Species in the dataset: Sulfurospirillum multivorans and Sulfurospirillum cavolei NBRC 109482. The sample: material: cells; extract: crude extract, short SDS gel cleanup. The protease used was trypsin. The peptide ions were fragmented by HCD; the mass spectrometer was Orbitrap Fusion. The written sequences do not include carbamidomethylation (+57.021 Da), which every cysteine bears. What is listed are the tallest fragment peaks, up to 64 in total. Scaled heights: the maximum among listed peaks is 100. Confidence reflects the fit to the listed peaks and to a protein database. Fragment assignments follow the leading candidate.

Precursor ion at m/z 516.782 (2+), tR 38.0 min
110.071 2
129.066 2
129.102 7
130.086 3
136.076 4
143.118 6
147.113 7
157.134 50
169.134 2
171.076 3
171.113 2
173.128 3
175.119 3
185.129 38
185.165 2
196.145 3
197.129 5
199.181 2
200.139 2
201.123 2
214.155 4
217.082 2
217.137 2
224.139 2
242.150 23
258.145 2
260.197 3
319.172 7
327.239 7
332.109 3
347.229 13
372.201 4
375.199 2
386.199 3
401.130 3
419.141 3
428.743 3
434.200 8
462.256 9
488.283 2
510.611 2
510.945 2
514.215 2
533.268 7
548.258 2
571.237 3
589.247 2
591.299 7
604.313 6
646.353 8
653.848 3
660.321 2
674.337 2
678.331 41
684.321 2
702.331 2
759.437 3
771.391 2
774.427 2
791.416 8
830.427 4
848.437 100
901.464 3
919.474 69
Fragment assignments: int. AG (129.066), y1-H2O (129.102), y1-NH3 (130.086), int. GL-CO (143.118), y1 (147.113), a2 (157.134), int. GL (171.113), int. LS-CO (173.128), b2 (185.129), int. LS (201.123), a3 (214.155), int. SE (217.082), b3-H2O (224.139), b3 (242.150), int. GLS (258.145), y2 (260.197), int. SED (332.109), y3 (347.229), int. SEDS (419.141), y4 (462.256), y5 (591.299), y6-H2O (660.321), y6 (678.331), y7 (791.416), y8-H2O (830.427), y8 (848.437), y9-H2O (901.464), y9 (919.474)
Proposed peptide: IAGLSEDSLK
ID confidence: 0.99
Alternative assignments: none
Modified residues: none | Formula: C44H77N11O17 | Calculated mass: 1031.5499 Da | Matched intensity: 78% | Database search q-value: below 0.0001 | Protein match: Short chain isoprenyl diphosphate synthase (SMUL_1907, A0AA86AP19) | Position in protein: 42-51 | Measured neutral mass: 1031.549 Da